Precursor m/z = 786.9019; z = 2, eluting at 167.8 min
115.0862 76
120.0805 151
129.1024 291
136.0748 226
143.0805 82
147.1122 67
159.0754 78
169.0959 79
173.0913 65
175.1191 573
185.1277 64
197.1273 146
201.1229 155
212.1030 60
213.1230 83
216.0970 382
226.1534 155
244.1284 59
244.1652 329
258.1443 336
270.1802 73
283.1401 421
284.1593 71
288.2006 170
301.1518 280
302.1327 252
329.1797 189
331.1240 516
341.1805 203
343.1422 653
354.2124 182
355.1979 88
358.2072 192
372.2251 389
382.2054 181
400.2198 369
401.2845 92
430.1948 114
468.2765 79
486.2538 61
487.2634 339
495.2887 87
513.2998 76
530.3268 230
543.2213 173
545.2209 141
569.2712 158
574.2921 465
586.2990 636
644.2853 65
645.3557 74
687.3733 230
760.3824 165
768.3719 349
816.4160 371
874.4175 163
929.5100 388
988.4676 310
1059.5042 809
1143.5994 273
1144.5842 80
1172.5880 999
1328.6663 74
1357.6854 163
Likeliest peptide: SQDVDVIEISPSQR
Assignment confidence: very likely, 90%
Next best: n/a
Modifications: none; Formula: C65H109N19O26; Error: +6.4 ppm; Cleavages seen: 10 of 13; Residues whose order the peaks leave open: S1-Q2, P11-Q13
Fragment ions: y1 175.1191, b2 216.0970, b3 331.1240, b4 430.1948, y4 487.2634, b5 545.2209, y5 574.2921, b6 644.2853, y6 687.3733, y7 816.4160, y8 929.5100, y10 1143.5994, y12 1357.6854
Looks chimeric with: AATGVLANNDDELIR, 2+, precursor 786.40. Ions: b2 143.0805, b3 244.1284, y2 288.2006, b4 301.1518, b5 400.2198, y3 401.2845, b6 513.2998, y4 530.3268, y5 645.3557, y6 760.3824, y8 988.4676, y9 1059.5042, y10 1172.5880

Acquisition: The biological material was derived from Trichoplax sp. H2. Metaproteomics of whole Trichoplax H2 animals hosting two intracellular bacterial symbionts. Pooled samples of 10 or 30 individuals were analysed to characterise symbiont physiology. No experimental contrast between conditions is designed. Experimental condition: material: whole animals. The digestion used trypsin. The instrument in this experiment was Q Exactive; ions were fragmented by HCD.